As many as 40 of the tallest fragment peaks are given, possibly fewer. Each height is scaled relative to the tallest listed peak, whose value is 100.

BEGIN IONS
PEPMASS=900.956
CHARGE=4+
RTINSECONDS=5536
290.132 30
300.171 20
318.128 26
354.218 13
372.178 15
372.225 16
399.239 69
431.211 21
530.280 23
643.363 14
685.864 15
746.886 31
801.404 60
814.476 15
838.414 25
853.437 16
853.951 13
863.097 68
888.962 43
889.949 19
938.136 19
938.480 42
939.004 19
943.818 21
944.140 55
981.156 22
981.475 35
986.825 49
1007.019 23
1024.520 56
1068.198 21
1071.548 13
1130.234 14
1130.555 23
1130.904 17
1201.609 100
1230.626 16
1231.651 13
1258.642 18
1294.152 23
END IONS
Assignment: VLWMLEELGQPYEHVAVNPHSEGVRPFNPAGK
Confidence: 90%
Molecular formula: C164H246N44O46S | Protein: Glutathione S-transferase, N-terminal domain (Pden_2769, A1B5Q9) | Residues: 15-46 | Precursor neutral mass: 3599.795 Da | Residues whose order the peaks leave open: V1-L2, E7-L8, P11-E13, V17-N18, P19-H20, S21-N28, P29-K32
Peaks accounted for: y22++ = 1201.609; b3 = 399.239; y24+++ = 863.097; y22+++ = 801.404; y28+++ = 1024.520; y27+++ = 986.825; y17++ = 888.962; y18++ = 938.480; y14++ = 746.886; internal-WM-CO = 290.132; internal-WM = 318.128; b4 = 530.280; y19++ = 1007.019; y24++ = 1294.152; y29+++ = 1068.198; internal-LWM = 431.211; y26+++ = 943.818; internal-LW = 300.171; y12 = 1258.642; y16++ = 853.437; y4 = 372.225; internal-LEE = 372.178; b5 = 643.363; y30+++ = 1130.234; b9 = 1071.548

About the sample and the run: The biological source of the sample is Paracoccus denitrificans SD1. Recorded for this sample: material: cells. The digesting enzyme was trypsin. Instrument used: Orbitrap Exploris 480. Fragmentation used: HCD.